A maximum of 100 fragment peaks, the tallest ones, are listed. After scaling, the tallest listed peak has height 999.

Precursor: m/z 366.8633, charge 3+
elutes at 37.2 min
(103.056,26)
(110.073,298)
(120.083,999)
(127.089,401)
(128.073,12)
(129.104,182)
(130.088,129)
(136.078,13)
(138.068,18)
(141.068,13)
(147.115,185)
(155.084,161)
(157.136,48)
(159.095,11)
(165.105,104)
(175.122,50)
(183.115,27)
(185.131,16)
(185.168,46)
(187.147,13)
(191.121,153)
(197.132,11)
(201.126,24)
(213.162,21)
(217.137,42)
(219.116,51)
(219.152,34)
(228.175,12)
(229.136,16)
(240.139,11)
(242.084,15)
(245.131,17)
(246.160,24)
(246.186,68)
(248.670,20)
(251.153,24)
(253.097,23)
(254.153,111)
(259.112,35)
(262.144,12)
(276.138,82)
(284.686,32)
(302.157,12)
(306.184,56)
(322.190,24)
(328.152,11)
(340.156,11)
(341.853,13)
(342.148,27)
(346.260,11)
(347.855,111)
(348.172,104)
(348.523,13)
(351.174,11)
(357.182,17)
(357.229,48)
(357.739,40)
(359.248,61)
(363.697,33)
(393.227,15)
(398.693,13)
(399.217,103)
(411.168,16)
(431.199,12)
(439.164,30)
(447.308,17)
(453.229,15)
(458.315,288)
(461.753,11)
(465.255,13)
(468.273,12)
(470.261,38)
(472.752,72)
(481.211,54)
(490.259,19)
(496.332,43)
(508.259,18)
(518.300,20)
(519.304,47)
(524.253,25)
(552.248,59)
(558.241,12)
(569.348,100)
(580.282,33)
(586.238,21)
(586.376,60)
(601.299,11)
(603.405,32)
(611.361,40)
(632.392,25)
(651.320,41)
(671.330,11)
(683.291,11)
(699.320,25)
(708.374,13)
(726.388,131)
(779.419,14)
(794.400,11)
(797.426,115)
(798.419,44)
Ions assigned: 110.073 -> Imm-H; 120.083 -> Imm-F; 127.089 -> a2+; 129.104 -> y1-H2O+; 130.088 -> y1-NH3+; 147.115 -> y1+; 155.084 -> b2+; 185.168 -> internal LV-CO; 191.121 -> internal FA-CO; 213.162 -> internal LV; 217.137 -> internal PF-CO; 219.116 -> internal FA; 228.175 -> y2-H2O+; 245.131 -> internal PF; 246.186 -> y2+; 248.670 -> y4++; 251.153 -> internal HL; 253.097 -> internal DH; 302.157 -> b3+; 306.184 -> y5++; 347.855 -> y9+++; 363.697 -> y6++; 399.217 -> y7++; 431.199 -> internal PFAD; 439.164 -> internal ADDH; 465.255 -> internal DHLV; 472.752 -> y8++; 481.211 -> internal DDHL; 496.332 -> y4+; 611.361 -> y5+; 683.291 -> internal PFADDH; 708.374 -> y6-H2O+; 726.388 -> y6+; 779.419 -> y7-H2O+; 797.426 -> y7+
Candidate peptides: {"GPFADDHLVK": "99%"}
Modified residues: none; Calculated monoisotopic mass: 1097.5506 Da; Error: +15.9 ppm; Matched intensity: 63%; Bonds covered: 8 of 9; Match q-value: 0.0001; Species: Brochothrix thermosphacta; Precursor neutral mass: 1097.568 Da; Residues the ladder does not order: H7-L8

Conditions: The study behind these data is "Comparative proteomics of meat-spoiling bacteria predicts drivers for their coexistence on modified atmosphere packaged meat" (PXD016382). Recorded for this sample: material: bacterial cells; medium: meat simulation medium; time: exponential growth phase. Digestion was done with trypsin. The fragmentation method was HCD, and the measurements were made on Q Exactive HF-X.